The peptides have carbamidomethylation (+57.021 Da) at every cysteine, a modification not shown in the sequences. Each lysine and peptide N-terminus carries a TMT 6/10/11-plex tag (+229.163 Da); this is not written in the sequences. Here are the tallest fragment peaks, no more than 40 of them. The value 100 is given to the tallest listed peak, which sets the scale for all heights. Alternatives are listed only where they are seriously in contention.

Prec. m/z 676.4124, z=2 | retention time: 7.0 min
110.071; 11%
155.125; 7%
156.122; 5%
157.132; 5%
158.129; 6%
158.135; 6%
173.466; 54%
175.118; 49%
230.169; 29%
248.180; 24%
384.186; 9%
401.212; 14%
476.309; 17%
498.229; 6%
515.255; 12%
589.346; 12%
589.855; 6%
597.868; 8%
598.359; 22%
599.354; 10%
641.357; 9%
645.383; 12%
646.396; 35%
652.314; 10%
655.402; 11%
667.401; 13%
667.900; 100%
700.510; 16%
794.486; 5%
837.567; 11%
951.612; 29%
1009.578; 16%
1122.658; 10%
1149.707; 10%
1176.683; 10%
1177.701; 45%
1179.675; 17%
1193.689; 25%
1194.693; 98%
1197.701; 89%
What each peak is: parent-NH3^2 at 667.900, y1 at 175.118, b6 at 1177.701, whole tag at 230.169, b4 at 951.612, b4^2 at 476.309, b2 at 700.510, y6 at 1009.578, y3 at 401.212, parent-H2O^2 at 667.401, y4 at 515.255, imm H at 110.071, b3 at 837.567, a6 at 1149.707, y5 at 652.314, y3-NH3 at 384.186, y4-NH3 at 498.229
Interpretation: LKHNPER - 0.99
Formula: C54[13C]8H104N16[15N]2O15
Precursor error: -2.6 ppm
Matched intensity: 45%
Bonds covered: 5 of 6
Protein match: 5-methyltetrahydropteroyltriglutamate-homocysteine S-methyltransferase-like protein (CTHT_0007760, G0RYS8)
Position in protein: 121-127
Stretches of unproven order: P5-E6

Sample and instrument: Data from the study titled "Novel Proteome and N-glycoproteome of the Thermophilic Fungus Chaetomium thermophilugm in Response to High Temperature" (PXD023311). Species of origin: Thermochaetoides thermophila. Sample conditions: strain: CGMCC 3.17990; material: mycelium; medium: CCM medium; time: 3 days growth; temperature: 30, 50 and 55 °C mixed in one TMT set; fraction: 17. enzyme=trypsin. The peptide ions were fragmented by HCD; the mass spectrometer was Q Exactive Plus.